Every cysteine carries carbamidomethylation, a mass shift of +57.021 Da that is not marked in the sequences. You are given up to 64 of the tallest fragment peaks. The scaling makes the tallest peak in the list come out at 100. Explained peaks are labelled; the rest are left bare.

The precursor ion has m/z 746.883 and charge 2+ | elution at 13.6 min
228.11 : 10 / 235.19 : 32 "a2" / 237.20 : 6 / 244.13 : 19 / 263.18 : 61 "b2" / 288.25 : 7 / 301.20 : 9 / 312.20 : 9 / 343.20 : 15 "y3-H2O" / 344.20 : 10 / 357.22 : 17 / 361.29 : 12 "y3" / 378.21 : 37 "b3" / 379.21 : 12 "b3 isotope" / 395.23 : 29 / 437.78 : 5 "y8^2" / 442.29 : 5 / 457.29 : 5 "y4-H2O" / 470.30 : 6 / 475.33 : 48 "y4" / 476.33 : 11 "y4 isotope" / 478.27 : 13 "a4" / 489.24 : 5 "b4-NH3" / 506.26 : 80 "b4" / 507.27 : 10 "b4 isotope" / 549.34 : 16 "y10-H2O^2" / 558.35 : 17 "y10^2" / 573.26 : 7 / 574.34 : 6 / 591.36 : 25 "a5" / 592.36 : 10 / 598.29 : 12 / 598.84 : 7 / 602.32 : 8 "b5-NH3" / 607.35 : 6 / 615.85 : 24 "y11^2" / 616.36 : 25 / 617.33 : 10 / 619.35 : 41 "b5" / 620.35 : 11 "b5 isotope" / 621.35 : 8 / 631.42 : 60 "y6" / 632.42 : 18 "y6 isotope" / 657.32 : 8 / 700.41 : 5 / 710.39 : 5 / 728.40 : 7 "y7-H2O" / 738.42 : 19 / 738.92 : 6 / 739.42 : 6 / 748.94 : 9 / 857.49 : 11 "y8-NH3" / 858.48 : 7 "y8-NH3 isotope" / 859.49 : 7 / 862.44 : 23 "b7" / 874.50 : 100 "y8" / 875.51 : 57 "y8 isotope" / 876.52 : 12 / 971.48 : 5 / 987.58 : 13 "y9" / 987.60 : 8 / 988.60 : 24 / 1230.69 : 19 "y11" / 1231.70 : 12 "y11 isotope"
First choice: YVDQIQDGVNTIK 0.99
Modified residues: none; Monoisotopic mass: 1491.7569 Da; Bond coverage: 7 of 12; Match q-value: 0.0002; Protein: Probable family 17 glucosidase SCW4 (SCW4, P53334); Protein's organism: Saccharomyces cerevisiae; Precursor neutral mass: 1491.751 Da; Stretches of unproven order: Y1-V2, Q6-D7, G8-V9, T11-K13

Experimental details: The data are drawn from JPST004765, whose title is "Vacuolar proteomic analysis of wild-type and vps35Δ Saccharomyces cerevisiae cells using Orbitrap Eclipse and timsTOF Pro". Sample: Saccharomyces cerevisiae. Label-free proteomics of vacuoles isolated from wild-type and vps35Δ (retromer-deficient) Saccharomyces cerevisiae BY4741 cells harvested at stationary phase. The aim is to identify retromer cargoes that accumulate on vacuoles when retromer fails and that promote vacuolar membrane curvature linked to lipid droplet degradation. enzyme=trypsin. MS2 resolution: low (0.5 m/z tolerance).